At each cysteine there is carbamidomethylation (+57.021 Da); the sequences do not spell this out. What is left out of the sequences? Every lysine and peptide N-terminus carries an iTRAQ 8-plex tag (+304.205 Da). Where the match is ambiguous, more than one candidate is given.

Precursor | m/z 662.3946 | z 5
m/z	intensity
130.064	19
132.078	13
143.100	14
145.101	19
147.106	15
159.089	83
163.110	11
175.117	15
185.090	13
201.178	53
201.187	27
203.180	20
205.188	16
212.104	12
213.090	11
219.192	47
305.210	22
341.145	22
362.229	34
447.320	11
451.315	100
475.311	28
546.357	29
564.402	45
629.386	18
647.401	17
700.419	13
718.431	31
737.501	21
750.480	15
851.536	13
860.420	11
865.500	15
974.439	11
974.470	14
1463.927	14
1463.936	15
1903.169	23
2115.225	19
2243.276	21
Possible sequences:
- KFFKPNVEPDQLTTWLK (almost certain)
Modifications: only the fixed ones
Formula: C128[13C]28H247N35[15N]4O38
Monoisotopic mass: 3306.9415 Da
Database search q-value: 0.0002
Protein match: Protein disulfide-isomerase (Ahy_A07g033739, A0A445C9Y8)
Neutral mass: 3306.937 Da
Residues the ladder does not order: F2-K4, P5-E8, P9-D10, L12-T13
Assigned peaks: 159.089 imm(W), 305.210 cleaved tag, 341.145 int(PDQ), 451.315 y(1), 564.402 y(2), 737.501 b(1), 750.480 y(3), 851.536 y(4), 1463.936 b(4), 1903.169 b(8), 2115.225 b(10), 2243.276 b(11)

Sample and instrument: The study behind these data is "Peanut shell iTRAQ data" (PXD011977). Species sampled: Arachis hypogaea. The sample: run type: fraction series; material: shell; extract: high-pH reversed-phase peptide fraction; itraq channels: mixed treatment conditions. Protein cleavage by trypsin. Measured on TripleTOF 5600.